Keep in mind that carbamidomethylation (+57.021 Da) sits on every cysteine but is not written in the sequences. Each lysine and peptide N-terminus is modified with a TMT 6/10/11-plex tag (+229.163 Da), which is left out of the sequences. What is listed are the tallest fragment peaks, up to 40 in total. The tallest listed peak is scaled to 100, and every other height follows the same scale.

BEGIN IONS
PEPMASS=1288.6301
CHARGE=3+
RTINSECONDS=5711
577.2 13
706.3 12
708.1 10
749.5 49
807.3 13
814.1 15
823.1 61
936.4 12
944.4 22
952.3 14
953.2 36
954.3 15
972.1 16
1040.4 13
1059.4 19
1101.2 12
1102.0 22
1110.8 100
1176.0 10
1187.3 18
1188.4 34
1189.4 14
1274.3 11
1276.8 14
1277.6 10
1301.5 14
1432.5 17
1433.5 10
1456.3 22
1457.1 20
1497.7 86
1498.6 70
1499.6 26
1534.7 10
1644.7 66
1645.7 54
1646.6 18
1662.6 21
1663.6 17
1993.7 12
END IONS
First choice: AYITCDSFSSATESTAANIFPVLEDHTSENK 99%
Modified residues: only the fixed ones; Chemical formula: C162[13C]8H261N39[15N]2O59S; Monoisotopic mass: 3862.8613 Da; Intensity explained: 83%; Taxon: Mus musculus; Order not fixed by the main ion series: A1-I3, T4-D6, S10-A11, T12-E13, S14-A16, A17-I19, P21-V22, S28-K31
Ion assignments:
706.3 → y4
807.3 → y5
944.4 → y6
1059.4 → y7
1188.4 → y8
1301.5 → y9
1497.7 → y11
749.5 → y11^2
1644.7 → y12
823.1 → y12^2
972.1 → y15^2
1456.3 → y25^2
577.2 → b3
953.2 → b6
1040.4 → b7
1187.3 → b8
1274.3 → b9
1432.5 → b11
1662.6 → b13
1110.8 → b19^2
952.3 → b16-H2O^2
1101.2 → y18^2 or b19-H2O^2
954.3 → b6 M+1
1189.4 → y8 M+1
1433.5 → b11 M+1
1498.6 → y11 M+1
1645.7 → y12 M+1
1663.6 → b13 M+1

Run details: The sample was prepared from Mus musculus. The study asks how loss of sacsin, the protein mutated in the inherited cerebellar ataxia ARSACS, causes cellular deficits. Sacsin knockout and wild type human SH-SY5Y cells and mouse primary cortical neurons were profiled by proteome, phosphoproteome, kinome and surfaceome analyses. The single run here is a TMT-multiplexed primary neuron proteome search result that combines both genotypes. The peptides result from digestion with trypsin. Fragmentation method: CID. Fragment masses are of low resolution, good to about 0.5 m/z.